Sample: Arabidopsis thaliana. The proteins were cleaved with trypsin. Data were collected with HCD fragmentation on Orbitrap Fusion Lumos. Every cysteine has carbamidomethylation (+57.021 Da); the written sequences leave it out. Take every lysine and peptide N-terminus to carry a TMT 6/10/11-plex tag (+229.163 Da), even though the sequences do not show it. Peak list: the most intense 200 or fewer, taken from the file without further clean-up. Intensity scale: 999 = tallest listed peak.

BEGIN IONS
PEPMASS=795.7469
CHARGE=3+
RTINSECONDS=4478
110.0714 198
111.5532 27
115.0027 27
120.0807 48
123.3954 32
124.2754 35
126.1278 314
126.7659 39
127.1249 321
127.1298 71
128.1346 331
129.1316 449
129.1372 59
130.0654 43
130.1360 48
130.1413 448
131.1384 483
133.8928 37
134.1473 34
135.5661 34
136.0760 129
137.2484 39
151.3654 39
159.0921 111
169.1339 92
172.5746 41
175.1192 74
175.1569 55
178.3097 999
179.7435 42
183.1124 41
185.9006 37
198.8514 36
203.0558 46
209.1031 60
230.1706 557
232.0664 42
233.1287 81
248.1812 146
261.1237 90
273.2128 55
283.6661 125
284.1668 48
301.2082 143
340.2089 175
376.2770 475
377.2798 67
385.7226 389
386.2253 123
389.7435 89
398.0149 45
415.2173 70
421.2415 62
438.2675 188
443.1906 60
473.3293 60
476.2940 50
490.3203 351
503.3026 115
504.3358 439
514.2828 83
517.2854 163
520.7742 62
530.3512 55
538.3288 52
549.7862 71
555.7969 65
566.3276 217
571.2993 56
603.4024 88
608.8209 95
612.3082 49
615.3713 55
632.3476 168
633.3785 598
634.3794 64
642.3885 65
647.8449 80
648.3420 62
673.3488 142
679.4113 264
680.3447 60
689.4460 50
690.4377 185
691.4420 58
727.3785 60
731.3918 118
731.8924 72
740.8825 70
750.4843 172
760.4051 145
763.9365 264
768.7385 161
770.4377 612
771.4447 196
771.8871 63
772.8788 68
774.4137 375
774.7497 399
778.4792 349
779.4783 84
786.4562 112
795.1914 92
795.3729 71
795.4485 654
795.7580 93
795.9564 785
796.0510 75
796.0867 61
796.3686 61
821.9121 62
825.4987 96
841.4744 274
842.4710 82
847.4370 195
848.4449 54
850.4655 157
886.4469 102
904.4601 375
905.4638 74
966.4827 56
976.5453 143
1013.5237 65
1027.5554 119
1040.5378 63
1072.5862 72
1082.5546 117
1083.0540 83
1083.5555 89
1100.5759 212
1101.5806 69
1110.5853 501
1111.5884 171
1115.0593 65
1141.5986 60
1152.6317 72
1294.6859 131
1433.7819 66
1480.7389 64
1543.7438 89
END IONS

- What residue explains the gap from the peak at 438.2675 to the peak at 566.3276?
  The gap amounts to 128.0601; the matching residue is glutamine (Q) at residue mass 128.0586.

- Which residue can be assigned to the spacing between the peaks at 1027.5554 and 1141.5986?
  The peaks are 114.0432 apart, matching asparagine (N) with residue mass 114.0429.

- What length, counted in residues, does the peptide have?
  Residue count: 16.

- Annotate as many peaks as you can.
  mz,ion
376.2770,y1
504.3358,y2
633.3785,y3
770.4377,y4
385.7226,y4 2+
841.4744,y5
421.2415,y5 2+
1027.5554,y6
514.2828,y6 2+
1141.5986,y7
571.2993,y7 2+
673.3488,y9 2+
301.2082,b1
438.2675,b2
566.3276,b3
283.6661,b3 2+
679.4113,b4
340.2089,b4 2+
778.4792,b5
389.7435,b5 2+
1040.5378,b7
520.7742,b7 2+
772.8788,b11 2+
615.3713,y3-H2O
1543.7438,y11-CH4SO
976.5453,b7-CH4SO
1294.6859,b10-CH4SO
273.2128,a1
538.3288,a3
750.4843,a5
774.4137,precursor-CH4SO 3+
110.0714,imm. H
120.0807,imm. F
159.0921,imm. W
230.1706,cleaved tag
126.1278,tag reporter
127.1249,tag reporter
127.1298,tag reporter
128.1346,tag reporter
129.1316,tag reporter
129.1372,tag reporter
130.1360,tag reporter
130.1413,tag reporter
131.1384,tag reporter
284.1668,b3 2+ isotope
377.2798,y1 isotope
386.2253,y4 2+ isotope
634.3794,y3 isotope
771.4447,y4 isotope
774.7497,precursor-CH4SO 3+ isotope
779.4783,b5 isotope
842.4710,y5 isotope

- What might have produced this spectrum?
  AHQLVM(+15.99)DGFNWAHEQK - 99%
Another precursor seems to contribute: ATTEQSGPVGGDNVDSNVLPYCSINK, 4+, precursor 795.90. Ions: y2 490.3203, b3 503.3026, y3 603.4024, b4 632.3476, y4 690.4377, b5 760.4051, b6 847.4370, y5 850.4655, b7 904.4601, b9 1100.5759, y7 1110.5853